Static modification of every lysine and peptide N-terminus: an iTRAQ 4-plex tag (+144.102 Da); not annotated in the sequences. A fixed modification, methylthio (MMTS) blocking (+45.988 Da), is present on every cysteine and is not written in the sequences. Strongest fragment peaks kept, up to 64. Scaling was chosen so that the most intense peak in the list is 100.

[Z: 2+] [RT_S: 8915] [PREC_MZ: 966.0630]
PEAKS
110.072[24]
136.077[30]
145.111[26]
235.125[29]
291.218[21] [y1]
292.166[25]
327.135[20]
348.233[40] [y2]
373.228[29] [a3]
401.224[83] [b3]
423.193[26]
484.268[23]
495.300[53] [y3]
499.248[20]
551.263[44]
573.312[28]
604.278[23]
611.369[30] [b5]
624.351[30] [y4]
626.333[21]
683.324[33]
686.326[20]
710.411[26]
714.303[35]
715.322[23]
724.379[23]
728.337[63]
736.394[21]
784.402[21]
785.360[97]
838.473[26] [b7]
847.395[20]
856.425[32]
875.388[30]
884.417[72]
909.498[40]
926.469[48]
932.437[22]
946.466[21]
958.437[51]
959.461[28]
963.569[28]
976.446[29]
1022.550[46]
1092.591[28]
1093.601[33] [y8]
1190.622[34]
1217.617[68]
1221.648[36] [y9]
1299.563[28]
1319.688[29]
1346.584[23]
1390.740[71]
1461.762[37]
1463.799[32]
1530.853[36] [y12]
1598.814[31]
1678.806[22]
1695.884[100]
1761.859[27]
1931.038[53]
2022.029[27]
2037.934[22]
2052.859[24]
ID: AGQPLVQAWIVEFGK, good, 90%
Modifications: only the fixed ones
Precursor mass error: +10.1 ppm
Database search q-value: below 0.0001
Taxon: Acidithiobacillus ferrooxidans
Measured neutral mass: 1930.111 Da

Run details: Sample: Acidithiobacillus ferrooxidans ATCC 53993. Sample details: strain: ATCC 53993; material: cells; itraq mix: control (114), adapted to 100 mM CdSO4 (115), 60 min shock in 75 mM CdSO4 (116). The protease used was trypsin. Note that the instrument was TripleTOF 5600.